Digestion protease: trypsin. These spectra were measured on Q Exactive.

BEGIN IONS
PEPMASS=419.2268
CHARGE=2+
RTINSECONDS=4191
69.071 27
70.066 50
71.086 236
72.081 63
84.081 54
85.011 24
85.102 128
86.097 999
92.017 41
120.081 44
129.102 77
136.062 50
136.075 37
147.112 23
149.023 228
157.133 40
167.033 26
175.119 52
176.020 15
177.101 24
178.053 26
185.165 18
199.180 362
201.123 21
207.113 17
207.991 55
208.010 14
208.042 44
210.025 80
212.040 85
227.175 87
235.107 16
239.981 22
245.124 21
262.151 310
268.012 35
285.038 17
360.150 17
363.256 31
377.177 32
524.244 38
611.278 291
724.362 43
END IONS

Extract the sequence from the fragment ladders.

The precursor appears at m/z 419.2268 with charge 2+; its neutral mass is 836.439 Da.

y series from the C-terminal end, starting value H2O + H+ (19.018):
y1 175.119: +156.101 = R
y2 262.151: +87.032 = S
y3 377.177: +115.026 = D
y4 524.244: +147.067 = F
y5 611.278: +87.034 = S
y6 724.362: +113.084 = L/I
Between the last y ion and the whole peptide (MH+): 113.08 = L/I

The matched peptide reads ILSFDSR and has a calculated mass of 836.439 Da. The mass differences alone cannot distinguish L from I.

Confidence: very strong, 99%
Fragment matches: 86.10 imm. L/I, 120.08 imm. F, 175.12 y1, 199.18 a2, 201.12 internal LS, 207.11 internal SF-CO, 227.18 b2, 235.11 internal SF, 245.12 y2-NH3, 262.15 y2, 360.15 y3-NH3, 377.18 y3, 524.24 y4, 611.28 y5, 724.36 y6